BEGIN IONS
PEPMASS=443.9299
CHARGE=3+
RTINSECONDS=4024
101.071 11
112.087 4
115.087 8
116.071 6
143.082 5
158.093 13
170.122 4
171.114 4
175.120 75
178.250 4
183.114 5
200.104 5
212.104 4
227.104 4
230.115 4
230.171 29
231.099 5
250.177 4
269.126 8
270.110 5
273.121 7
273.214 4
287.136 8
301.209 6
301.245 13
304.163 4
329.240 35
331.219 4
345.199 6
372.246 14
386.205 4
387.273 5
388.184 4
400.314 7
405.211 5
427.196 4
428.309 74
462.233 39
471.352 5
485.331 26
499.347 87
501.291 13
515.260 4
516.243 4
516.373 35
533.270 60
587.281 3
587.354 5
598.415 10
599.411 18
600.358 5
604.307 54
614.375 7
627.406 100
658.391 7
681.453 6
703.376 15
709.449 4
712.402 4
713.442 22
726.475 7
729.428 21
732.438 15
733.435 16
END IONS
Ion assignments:
y1+ +R	175.120
y2+ +E	304.163
y3+ +T	405.211
y4+ +G	462.233
y5+ +A	533.270
y6+ +A	604.307
y7+ +V	703.376
b1+ +[+229.1629]-V	329.240
b2+ +V	428.309
b3+ +A	499.347
b4+ +Q	627.406
b5+ +V	726.475
y1-NH3+	158.093
y2-NH3+	287.136
y3-NH3+	388.184
y5-H2O+	515.260
y5-NH3+	516.243
y6-NH3+	587.281
b5-NH3+	709.449
a1+	301.245
a2+	400.314
a3+	471.352
a4+	599.411
internal AA-CO	115.087
internal AA	143.082
internal VA	171.114
internal AQ	200.104
internal AGT-H2O	212.104
internal AGT	230.115
internal TE	231.099
imm. Q	101.071
imm. R-NH3	112.087
cleaved tag	230.171
Best hit: [+229.1629]-VVAQVAAGTER (prob. 99%)
Elemental formula: C54[13C]4H101N16[15N]O18
Calculated mass: 1328.7615 Da
Error: +4.8 ppm
Intensity explained: 71%
Cleavages seen: 10 of 10
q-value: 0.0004
Source protein: CO dehydrogenase/acetyl-CoA synthase delta subunit, TIM barrel (Dhaf_2796, B8FXA1)
Residues: 143-153
Neutral mass: 1328.768 Da
Order not fixed by the main ion series: none

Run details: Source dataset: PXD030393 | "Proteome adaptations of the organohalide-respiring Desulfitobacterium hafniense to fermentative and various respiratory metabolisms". Source species: Desulfitobacterium hafniense DCB-2. Experimental condition: strain: DCB-2; material: cells; extract: OFF-Gel peptide fraction; fraction: 04. Protease used: trypsin. Instrument used: Orbitrap Fusion Lumos. Fragmentation used: HCD.